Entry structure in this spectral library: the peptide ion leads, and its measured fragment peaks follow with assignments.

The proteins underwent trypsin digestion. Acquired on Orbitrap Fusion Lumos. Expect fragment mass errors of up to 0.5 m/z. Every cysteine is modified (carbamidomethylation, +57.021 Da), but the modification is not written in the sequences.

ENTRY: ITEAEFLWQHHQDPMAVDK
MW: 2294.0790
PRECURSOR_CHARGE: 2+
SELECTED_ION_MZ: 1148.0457
Ion at 147.2, int. 101 "y1"
Ion at 175.2, int. 104
Ion at 187.1, int. 81 "a2"
Ion at 197.2, int. 95 "b2-H2O"
Ion at 201.2, int. 91
Ion at 215.2, int. 125 "b2"
Ion at 229.2, int. 82
Ion at 262.2, int. 296 "y2"
Ion at 300.2, int. 190
Ion at 302.2, int. 89
Ion at 326.2, int. 153 "b3-H2O"
Ion at 344.3, int. 115 "b3"
Ion at 348.3, int. 68
Ion at 361.3, int. 167 "y3"
Ion at 371.3, int. 111
Ion at 399.2, int. 127
Ion at 401.4, int. 105
Ion at 413.3, int. 72
Ion at 415.3, int. 159 "b4"
Ion at 431.2, int. 159
Ion at 432.3, int. 267 "y4"
Ion at 433.4, int. 68 "y4 isotope"
Ion at 514.3, int. 203
Ion at 515.2, int. 94
Ion at 516.3, int. 74
Ion at 518.3, int. 131
Ion at 526.3, int. 82 "b5-H2O"
Ion at 544.4, int. 138 "b5"
Ion at 560.3, int. 86
Ion at 563.4, int. 69 "y5"
Ion at 578.3, int. 68
Ion at 629.3, int. 98
Ion at 642.4, int. 67 "y6-H2O"
Ion at 646.5, int. 119
Ion at 647.4, int. 68
Ion at 660.4, int. 999 "y6"
Ion at 661.4, int. 370 "y6 isotope"
Ion at 663.4, int. 72 "a6"
Ion at 673.4, int. 138 "b6-H2O"
Ion at 691.4, int. 210 "b6"
Ion at 692.4, int. 77 "b6 isotope"
Ion at 775.4, int. 136 "y7"
Ion at 776.5, int. 99
Ion at 804.5, int. 95 "b7"
Ion at 818.8, int. 286
Ion at 832.4, int. 137
Ion at 833.4, int. 68
Ion at 867.2, int. 86
Ion at 877.3, int. 115
Ion at 903.5, int. 84 "y8"
Ion at 932.4, int. 102
Ion at 933.1, int. 162
Ion at 945.5, int. 70
Ion at 968.4, int. 194
Ion at 1018.2, int. 110
Ion at 1040.7, int. 180 "y9"
Ion at 1041.6, int. 286
Ion at 1075.4, int. 115
Ion at 1130.7, int. 434
Ion at 1131.6, int. 365
Ion at 1139.8, int. 69
Ion at 1177.6, int. 95 "y10"
Ion at 1178.5, int. 101
Ion at 1636.8, int. 65
//
Match probability: 0.99